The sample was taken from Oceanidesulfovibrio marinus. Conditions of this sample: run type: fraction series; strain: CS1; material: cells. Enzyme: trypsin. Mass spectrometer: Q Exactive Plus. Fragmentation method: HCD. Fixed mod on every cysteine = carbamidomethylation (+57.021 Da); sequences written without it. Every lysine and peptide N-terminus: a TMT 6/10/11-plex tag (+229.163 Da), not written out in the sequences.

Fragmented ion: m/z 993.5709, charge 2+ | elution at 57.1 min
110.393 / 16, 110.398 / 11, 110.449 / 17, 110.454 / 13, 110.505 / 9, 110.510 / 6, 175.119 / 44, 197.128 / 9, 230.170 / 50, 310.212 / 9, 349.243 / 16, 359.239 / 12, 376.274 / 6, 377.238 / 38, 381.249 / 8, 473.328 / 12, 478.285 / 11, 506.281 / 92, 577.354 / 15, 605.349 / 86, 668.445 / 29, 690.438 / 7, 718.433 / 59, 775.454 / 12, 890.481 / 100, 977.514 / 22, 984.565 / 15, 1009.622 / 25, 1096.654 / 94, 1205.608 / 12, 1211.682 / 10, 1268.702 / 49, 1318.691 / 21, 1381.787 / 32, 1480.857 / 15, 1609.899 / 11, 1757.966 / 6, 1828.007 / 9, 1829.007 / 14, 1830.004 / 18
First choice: FEVIGDSPMLPVIALR, 99%
Modifications: only the fixed ones
Molecular formula: C89[13C]4H153N20[15N]O24S
Monoisotopic mass: 1985.1223 Da
Cleavages seen: 11 of 15
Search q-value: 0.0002
Measured neutral mass: 1985.127 Da
Identified fragments: y1 = 175.119 | int. PV = 197.128 | cleaved tag = 230.170 | int. LPV = 310.212 | a1 = 349.243 | y3 = 359.239 | b1 = 377.238 | int. PVIA = 381.249 | a2 = 478.285 | b2 = 506.281 | a3 = 577.354 | b3 = 605.349 | y6 = 668.445 | a4 = 690.438 | b4 = 718.433 | b5 = 775.454 | b6 = 890.481 | b7 = 977.514 | precursor-H2O++ = 984.565 | y9 = 1009.622 | y10 = 1096.654 | b9 = 1205.608 | y11 = 1211.682 | y12 = 1268.702 | b10 = 1318.691 | y13 = 1381.787 | y14 = 1480.857 | y15 = 1609.899